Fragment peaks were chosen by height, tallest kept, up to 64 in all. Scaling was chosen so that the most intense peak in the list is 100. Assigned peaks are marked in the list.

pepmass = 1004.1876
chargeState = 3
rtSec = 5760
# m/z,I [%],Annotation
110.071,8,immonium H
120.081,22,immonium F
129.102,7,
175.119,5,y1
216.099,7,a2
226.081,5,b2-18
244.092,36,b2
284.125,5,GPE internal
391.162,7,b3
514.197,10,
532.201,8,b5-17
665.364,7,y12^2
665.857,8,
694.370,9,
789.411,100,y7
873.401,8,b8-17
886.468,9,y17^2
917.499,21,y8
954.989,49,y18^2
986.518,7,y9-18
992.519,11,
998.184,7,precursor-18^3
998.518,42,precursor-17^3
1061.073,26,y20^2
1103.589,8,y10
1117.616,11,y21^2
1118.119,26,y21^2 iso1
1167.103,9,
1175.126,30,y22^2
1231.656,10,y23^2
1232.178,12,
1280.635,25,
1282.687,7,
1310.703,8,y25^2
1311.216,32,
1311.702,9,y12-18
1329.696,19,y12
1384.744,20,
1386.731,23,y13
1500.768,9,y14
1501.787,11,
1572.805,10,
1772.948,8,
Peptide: QDFGTIDILVHSLANGPEVSKPLSETSR
Certainty: 99%
Mass error: +0.1 ppm
Intensity explained: 75%
Bonds covered: 15 of 27

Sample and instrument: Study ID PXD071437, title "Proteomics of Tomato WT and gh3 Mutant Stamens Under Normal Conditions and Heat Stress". The sample analysed here came from Solanum lycopersicum. Protein cleavage by trypsin. Source instrument: Q Exactive.